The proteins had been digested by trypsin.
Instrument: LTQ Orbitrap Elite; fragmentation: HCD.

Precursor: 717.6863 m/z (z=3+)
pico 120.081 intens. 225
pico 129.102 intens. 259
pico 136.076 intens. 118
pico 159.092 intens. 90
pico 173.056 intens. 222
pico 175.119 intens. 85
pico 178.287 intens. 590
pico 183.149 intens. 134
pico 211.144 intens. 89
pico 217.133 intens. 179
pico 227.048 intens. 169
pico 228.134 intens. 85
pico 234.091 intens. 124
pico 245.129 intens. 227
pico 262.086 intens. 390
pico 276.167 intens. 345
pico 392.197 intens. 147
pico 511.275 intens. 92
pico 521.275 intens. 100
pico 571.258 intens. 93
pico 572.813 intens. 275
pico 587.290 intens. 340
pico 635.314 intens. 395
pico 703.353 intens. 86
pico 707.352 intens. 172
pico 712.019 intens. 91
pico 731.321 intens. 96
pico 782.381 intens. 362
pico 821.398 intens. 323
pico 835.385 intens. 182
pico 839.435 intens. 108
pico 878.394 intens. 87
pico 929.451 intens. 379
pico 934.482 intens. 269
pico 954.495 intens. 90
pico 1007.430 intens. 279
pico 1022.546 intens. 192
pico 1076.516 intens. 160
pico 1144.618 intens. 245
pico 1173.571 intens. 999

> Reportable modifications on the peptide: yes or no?
Yes. To report: carbamylation on the N-terminus.

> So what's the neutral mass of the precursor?
A neutral mass of 2150.037 Da follows from (m/z − 1.00728) × 3.

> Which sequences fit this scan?
(+43.01)-EATEKEFEPLLNWMKDK (confidence 85%)

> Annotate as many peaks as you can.
521.275 -> y4, 707.352 -> y5, 821.398 -> y6, 934.482 -> y7, 1144.618 -> y9, 572.813 -> y9²⁺, 839.435 -> y13²⁺, 173.056 -> b1, 731.321 -> b6, 878.394 -> b7, 1007.430 -> b8, 129.102 -> y1-H2O, 120.081 -> imm F, 159.092 -> imm W

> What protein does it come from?
Endoplasmin (Hsp90b1, P08113), residues 609 to 625.

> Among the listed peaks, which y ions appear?
y4, y5, y6, y7, y9 and y13.